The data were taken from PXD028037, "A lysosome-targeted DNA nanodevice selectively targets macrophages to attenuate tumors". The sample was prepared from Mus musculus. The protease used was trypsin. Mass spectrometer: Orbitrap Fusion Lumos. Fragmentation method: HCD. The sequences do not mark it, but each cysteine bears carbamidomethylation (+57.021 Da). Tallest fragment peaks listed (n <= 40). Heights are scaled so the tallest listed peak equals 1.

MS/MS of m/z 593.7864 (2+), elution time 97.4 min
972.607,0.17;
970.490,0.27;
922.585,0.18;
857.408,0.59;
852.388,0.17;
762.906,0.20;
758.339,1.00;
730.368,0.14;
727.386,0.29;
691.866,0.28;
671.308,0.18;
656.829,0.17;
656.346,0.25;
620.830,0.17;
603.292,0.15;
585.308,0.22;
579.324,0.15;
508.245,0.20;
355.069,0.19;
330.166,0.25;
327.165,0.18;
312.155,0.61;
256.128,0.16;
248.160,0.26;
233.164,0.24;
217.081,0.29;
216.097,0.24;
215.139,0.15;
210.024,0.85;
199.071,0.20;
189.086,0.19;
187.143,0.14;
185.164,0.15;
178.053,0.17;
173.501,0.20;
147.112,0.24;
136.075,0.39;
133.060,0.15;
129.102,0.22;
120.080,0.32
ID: DTLVSYMETK, 99%
Formula: C51H83N11O19S
Monoisotopic mass: 1185.5587 Da
Intensity explained: 49%
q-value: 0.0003
Measured neutral mass: 1185.558 Da
Ions assigned: {"758.339": "y6", "312.155": "b3-H2O", "857.408": "y7", "136.075": "Imm-Y", "217.081": "b2", "970.490": "y8", "248.160": "y2", "330.166": "b3", "147.112": "y1", "129.102": "y1-H2O", "199.071": "b2-H2O", "508.245": "y4", "189.086": "a2", "671.308": "y5", "215.139": "internal-TL", "187.143": "internal-TL-CO"}